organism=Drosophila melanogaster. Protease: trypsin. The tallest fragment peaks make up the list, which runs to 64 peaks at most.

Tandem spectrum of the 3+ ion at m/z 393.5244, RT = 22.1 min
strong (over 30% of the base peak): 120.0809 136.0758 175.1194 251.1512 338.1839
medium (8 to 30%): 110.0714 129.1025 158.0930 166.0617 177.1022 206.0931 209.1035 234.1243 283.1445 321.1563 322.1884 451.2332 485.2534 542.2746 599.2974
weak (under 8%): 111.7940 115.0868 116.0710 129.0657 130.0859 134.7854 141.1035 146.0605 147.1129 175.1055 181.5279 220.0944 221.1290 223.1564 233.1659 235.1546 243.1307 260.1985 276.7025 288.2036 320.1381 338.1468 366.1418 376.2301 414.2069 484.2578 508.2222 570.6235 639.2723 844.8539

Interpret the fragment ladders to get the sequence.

The precursor is at m/z 393.5244, its charge is 3+, and its neutral mass is 1177.551 Da.

y series, C-terminal end first, starting from the mass of water plus a proton (19.018):
y1 175.1194: +156.1016 = R
y2 338.1839: +163.0645 = Y
y3 485.2534: +147.0695 = F
y4 542.2746: +57.0212 = G
y5 599.2974: +57.0228 = G
Remainder from the last y ion to MH+: 579.26 = an unread stretch

b ions, from the N-terminus, starting at a proton (1.007):
b2 251.1512: +250.1439 = a gap that fits H + L/I (order open)
b3 322.1884: +71.0372 = A
b4 451.2332: +129.0448 = E

Given the precursor mass, the b ion at 451.2332 and the y ion at 599.2974 break bonds that are 129.04 apart: E

Reading, N- to C-terminus: <250.1439>AEEGGFYR (unresolved stretches are given as masses).

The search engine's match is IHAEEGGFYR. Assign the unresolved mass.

- IH: calculated 250.143, observed 250.1439
The whole peptide comes to 1177.552 Da, against 1177.551 measured.

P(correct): 99%
Fragment assignments: 110.0714 is immonium H, 120.0809 is immonium F, 136.0758 is immonium Y, 158.0930 is y1-NH3, 175.1194 is y1, 209.1035 is int. HA, 223.1564 is a2, 243.1307 is y3 2+, 251.1512 is b2, 320.1381 is int. HAE-H2O, 321.1563 is y2-NH3, 322.1884 is b3, 338.1468 is int. HAE, 338.1839 is y2, 451.2332 is b4, 485.2534 is y3, 542.2746 is y4, 599.2974 is y5